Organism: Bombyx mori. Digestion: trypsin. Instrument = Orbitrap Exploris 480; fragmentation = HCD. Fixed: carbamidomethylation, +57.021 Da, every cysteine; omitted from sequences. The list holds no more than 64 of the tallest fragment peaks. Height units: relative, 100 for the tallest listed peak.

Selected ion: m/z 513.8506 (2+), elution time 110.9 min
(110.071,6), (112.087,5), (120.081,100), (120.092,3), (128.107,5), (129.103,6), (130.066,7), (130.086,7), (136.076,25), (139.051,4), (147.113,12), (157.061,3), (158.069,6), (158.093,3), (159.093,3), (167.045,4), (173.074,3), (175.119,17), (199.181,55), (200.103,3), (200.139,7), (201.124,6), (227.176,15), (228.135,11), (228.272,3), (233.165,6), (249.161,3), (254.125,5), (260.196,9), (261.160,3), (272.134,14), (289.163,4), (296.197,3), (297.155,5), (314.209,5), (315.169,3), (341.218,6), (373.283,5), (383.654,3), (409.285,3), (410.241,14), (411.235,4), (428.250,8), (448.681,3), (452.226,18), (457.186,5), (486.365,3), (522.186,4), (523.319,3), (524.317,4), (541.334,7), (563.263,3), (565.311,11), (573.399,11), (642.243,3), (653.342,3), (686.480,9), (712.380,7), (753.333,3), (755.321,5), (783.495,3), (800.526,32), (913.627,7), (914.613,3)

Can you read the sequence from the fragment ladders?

Precursor neutral mass is 1025.687 Da (m/z 513.8506, charge state 2+).

y series (read from the C-terminus; start 19.018, water plus a proton):
y1 147.113: +128.095 = K
y2 260.196: +113.083 = L/I
y3 373.283: +113.087 = L/I
y4 486.365: +113.082 = L/I
y5 573.399: +87.034 = S
y6 686.480: +113.081 = L/I
y7 800.526: +114.046 = N
The last y ion falls 226.17 short of MH+, which corresponds to perhaps L/I + L/I

b series, read from the N-terminus, starting from a proton (1.007):
b2 227.176: +226.169 = perhaps L/I + L/I
b3 341.218: +114.042 = N
b5 541.334: +200.116 = a gap (could be L/I + S, or T + V, in either order)

Partial sequence: [226.169 Da]NLSLLLK. Mass does not tell L from I, so L stands for either.

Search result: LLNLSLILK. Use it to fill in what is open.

The gap of 226.169 is LL, calculated 226.168.
Its calculated mass is 1025.685 Da, and the precursor gives 1025.687.

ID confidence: very high
Peak identities: 129.103 (y1-H2O), 130.086 (y1-NH3), 147.113 (y1), 199.181 (a2), 227.176 (b2), 260.196 (y2), 296.197 (internal-LSL-H2O), 297.155 (internal-NLS-H2O), 314.209 (internal-LSL), 315.169 (internal-NLS), 341.218 (b3), 373.283 (y3), 428.250 (internal-LNLS), 486.365 (y4), 523.319 (b5-H2O), 541.334 (b5), 573.399 (y5), 686.480 (y6), 783.495 (y7-NH3), 800.526 (y7)